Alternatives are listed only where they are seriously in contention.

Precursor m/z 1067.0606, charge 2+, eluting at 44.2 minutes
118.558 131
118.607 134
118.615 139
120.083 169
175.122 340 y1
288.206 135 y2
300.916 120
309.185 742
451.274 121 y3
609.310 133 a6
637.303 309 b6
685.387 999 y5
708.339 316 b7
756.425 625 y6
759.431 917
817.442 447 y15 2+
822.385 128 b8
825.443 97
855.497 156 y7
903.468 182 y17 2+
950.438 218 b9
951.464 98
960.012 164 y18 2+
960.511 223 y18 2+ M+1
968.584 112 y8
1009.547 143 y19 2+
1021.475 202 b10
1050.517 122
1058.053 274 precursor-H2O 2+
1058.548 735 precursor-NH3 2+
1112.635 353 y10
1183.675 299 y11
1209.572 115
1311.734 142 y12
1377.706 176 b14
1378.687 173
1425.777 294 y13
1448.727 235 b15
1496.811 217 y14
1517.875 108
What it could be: {"DVLGDHANQAGSLVAPHYLR": "99%"}
Modifications: none; Chemical formula: C93H145N29O29; Precursor error: +14.2 ppm; Intensity explained: 71%; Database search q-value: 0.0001; Species: Carnobacterium divergens; Residues whose order the peaks leave open: G4-D5, G11-S12, P16-H17

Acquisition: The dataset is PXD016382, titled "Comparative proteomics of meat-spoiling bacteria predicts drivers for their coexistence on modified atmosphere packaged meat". Recorded for this sample: material: bacterial cells; medium: meat simulation medium; time: exponential growth phase. Protein digestion was performed with trypsin. Recorded with HCD fragmentation (instrument: Q Exactive HF-X).